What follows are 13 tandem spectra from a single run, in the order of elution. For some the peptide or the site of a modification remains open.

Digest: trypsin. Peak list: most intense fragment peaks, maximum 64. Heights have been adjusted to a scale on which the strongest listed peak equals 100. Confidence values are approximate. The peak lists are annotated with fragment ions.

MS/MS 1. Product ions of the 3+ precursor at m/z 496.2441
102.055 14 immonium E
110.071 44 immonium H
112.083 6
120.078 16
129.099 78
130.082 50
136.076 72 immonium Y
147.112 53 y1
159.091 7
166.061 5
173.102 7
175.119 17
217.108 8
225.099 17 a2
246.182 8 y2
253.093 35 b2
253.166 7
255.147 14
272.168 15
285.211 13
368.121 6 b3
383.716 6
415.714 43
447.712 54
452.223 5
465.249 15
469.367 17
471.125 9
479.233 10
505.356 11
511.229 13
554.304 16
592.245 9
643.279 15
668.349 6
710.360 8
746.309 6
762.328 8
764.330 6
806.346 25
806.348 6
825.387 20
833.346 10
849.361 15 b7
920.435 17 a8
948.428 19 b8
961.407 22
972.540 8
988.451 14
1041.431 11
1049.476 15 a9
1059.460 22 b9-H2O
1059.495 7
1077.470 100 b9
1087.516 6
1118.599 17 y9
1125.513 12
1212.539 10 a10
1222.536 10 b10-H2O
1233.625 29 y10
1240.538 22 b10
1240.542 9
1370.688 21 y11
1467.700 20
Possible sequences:
- DHDNRPNVEYVK at M+1 - 0.99
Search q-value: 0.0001

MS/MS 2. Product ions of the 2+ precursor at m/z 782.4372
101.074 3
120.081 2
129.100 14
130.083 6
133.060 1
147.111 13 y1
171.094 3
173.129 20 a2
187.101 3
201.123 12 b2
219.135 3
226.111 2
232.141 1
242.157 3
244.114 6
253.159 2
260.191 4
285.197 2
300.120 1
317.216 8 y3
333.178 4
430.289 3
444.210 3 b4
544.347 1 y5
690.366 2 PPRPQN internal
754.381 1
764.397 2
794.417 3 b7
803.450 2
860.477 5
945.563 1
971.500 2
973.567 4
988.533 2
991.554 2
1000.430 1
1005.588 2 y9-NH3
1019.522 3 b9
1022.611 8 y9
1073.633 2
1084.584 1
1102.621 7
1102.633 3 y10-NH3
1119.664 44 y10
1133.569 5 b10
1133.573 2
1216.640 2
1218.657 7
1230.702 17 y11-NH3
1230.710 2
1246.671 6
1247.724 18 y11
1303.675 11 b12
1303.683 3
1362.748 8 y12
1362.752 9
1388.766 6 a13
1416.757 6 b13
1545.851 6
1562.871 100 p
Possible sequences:
- TVDQPPRPQNIGIK at M+1 - 0.99
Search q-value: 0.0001

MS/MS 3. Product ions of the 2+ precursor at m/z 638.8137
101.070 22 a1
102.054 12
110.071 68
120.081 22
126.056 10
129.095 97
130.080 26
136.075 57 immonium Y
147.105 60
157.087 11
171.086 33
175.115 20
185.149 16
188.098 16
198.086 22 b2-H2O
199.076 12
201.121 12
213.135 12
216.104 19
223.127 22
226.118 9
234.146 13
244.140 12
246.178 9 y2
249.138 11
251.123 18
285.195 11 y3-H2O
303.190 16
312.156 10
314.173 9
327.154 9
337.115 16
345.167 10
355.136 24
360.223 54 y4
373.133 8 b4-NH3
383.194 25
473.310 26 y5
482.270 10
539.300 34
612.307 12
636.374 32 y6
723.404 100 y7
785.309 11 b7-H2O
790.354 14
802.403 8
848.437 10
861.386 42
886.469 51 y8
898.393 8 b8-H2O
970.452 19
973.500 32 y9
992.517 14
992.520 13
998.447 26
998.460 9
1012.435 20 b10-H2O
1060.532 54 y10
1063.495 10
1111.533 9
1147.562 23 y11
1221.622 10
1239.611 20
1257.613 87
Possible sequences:
- QSSSYSYIGGVK at M+1 - 0.99
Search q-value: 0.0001

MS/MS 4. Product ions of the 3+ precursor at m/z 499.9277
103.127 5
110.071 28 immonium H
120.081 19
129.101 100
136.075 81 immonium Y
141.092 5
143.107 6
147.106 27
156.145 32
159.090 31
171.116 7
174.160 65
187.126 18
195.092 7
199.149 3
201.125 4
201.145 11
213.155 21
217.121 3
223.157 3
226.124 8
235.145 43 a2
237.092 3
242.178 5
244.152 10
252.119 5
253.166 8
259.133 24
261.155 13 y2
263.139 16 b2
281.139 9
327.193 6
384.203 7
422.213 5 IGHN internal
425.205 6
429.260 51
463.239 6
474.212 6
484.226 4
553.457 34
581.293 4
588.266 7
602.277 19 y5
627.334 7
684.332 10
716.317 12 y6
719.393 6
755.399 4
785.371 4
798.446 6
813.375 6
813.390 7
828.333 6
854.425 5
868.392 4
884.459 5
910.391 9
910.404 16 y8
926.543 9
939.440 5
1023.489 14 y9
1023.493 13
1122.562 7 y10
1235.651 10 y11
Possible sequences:
- YVIVIGHNPEDNK - 0.95
Mass error: -0.7 ppm; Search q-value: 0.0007

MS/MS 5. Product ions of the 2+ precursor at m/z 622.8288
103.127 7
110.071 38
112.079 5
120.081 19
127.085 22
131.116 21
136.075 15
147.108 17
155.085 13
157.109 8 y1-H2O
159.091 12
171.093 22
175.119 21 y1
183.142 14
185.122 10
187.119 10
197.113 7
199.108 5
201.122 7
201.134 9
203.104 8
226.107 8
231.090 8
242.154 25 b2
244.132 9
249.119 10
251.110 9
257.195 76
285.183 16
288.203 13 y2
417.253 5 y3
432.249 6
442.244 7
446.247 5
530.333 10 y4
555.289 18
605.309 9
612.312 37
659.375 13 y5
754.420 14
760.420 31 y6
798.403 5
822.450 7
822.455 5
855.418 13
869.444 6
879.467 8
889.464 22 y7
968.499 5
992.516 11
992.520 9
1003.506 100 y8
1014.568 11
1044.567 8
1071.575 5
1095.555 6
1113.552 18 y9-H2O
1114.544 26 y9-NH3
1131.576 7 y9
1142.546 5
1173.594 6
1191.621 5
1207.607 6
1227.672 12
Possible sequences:
- IQNETELELR - 0.99
Mass error: +1.8 ppm; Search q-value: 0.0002

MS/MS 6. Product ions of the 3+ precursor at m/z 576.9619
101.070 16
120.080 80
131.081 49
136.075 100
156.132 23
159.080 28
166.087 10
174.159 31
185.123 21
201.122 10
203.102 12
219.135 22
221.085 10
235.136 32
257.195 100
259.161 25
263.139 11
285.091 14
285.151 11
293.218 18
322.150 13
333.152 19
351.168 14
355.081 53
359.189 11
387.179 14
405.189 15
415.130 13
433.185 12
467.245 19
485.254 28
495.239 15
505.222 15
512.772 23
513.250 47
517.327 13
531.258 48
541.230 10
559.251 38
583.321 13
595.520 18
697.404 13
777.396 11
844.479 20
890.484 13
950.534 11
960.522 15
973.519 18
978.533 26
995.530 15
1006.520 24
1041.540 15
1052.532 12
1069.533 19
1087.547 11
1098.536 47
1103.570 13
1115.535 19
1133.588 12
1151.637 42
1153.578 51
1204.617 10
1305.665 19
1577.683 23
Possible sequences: unidentified

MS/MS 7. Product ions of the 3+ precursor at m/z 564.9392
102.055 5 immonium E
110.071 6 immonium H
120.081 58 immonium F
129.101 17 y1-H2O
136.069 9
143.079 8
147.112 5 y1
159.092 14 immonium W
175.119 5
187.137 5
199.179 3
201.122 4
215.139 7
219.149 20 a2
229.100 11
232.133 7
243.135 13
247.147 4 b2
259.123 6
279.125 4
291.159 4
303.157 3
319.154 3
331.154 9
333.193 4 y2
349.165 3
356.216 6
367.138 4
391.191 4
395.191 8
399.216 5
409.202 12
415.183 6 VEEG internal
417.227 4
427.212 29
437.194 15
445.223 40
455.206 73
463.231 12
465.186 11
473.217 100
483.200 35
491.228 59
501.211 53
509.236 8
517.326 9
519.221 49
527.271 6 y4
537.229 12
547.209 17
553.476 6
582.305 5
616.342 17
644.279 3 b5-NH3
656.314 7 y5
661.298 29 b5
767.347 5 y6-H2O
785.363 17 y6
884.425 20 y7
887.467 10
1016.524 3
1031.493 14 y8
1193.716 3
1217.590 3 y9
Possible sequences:
- FVNNWFVEEGHWK at M+1 - 0.99
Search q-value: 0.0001

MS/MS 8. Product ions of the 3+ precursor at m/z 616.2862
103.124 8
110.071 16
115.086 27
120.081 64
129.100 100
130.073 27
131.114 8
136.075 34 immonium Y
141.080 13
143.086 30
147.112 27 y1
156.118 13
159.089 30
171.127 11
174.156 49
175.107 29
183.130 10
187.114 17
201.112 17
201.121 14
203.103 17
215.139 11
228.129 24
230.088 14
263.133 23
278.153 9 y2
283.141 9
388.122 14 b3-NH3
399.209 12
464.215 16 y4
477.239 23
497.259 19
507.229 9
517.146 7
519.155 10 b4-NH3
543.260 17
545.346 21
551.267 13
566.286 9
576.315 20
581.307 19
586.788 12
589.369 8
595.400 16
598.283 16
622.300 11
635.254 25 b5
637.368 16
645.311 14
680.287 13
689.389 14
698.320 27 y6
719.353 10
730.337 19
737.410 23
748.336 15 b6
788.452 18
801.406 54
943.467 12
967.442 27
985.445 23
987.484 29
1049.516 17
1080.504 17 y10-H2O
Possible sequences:
- QM(+15.99)EMVILGTEYAGEMK at M+1 - 0.55
- QMEM(+15.99)VILGTEYAGEMK at M+1 - 0.35
The doubt is over which residue is modified.

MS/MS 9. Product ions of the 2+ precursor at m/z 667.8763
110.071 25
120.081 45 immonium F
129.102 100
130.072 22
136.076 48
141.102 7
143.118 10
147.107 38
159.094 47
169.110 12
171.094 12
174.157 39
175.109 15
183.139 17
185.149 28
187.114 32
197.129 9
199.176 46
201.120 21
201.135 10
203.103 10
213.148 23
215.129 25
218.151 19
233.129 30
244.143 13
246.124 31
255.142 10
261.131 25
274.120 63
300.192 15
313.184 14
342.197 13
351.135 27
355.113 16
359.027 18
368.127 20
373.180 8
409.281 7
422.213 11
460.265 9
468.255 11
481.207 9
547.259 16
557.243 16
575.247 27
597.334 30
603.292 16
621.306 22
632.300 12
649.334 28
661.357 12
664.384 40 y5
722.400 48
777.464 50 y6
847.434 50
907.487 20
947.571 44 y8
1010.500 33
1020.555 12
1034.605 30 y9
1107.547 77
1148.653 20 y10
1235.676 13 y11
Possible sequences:
- VSNSGLLFQTLR - 0.90
Mass error: +2.0 ppm; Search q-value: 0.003

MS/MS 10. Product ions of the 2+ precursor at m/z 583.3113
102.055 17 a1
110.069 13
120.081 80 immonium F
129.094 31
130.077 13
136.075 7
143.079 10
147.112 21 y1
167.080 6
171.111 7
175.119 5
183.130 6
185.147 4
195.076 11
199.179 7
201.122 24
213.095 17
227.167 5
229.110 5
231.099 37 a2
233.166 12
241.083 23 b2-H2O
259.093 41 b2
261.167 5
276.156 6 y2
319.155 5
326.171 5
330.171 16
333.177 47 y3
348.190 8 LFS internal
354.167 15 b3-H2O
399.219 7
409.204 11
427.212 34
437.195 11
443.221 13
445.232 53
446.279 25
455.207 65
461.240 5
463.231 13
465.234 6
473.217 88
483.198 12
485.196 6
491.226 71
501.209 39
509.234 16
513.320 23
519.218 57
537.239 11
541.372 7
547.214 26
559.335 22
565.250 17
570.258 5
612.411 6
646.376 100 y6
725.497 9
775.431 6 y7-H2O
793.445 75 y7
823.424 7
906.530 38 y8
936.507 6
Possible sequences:
- EELFSIIGEK at M+1 - 0.99
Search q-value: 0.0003

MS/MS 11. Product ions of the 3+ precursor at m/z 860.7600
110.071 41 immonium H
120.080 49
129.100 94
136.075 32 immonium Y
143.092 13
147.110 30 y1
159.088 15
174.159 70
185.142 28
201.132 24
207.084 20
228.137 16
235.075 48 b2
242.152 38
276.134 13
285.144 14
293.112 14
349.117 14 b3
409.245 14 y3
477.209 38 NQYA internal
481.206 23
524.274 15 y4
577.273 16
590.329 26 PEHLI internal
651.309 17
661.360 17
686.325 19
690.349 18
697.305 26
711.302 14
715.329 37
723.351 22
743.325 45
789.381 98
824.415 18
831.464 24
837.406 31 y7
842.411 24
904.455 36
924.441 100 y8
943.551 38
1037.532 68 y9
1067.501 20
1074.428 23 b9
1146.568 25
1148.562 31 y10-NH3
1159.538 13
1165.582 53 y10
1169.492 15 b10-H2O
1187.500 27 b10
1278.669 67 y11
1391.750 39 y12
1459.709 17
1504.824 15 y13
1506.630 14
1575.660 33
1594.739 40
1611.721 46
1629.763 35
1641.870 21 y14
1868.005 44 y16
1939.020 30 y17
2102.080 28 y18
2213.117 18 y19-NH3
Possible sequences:
- M(+15.99)SNQYAPEHLILQISNAQDYVK at M+2 - 0.99
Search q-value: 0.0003

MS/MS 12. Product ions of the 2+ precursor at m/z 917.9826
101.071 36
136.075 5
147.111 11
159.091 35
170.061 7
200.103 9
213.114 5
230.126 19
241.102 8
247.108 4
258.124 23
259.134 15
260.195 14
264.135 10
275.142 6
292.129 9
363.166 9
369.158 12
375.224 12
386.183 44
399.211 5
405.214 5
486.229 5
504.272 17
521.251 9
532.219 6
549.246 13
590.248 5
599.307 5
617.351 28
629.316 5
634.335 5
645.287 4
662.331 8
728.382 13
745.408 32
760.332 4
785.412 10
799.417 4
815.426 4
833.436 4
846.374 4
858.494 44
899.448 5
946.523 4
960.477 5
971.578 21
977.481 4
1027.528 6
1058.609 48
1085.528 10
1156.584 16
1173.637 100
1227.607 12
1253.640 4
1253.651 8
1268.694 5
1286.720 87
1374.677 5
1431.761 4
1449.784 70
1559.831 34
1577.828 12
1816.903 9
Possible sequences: unidentified

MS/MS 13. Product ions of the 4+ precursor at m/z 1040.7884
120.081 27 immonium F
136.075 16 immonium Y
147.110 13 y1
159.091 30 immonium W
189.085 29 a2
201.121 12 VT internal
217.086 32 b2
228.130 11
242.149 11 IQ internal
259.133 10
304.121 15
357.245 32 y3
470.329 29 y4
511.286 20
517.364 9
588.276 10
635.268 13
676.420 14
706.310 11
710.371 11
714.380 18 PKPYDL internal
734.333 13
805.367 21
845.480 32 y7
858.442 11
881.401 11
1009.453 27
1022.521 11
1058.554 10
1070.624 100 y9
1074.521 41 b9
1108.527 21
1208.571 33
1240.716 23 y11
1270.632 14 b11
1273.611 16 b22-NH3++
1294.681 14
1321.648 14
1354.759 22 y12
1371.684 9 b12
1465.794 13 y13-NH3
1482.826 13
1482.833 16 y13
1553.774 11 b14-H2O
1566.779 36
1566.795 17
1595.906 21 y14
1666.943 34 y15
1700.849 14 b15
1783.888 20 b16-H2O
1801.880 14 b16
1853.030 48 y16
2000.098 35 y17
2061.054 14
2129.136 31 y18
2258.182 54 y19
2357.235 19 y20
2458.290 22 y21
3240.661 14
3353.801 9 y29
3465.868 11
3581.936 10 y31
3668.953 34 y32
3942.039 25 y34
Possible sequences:
- SESWSDLLRPVTSLETVEEFWAIQNGIPKPYDLPIK at M+2 - 0.99
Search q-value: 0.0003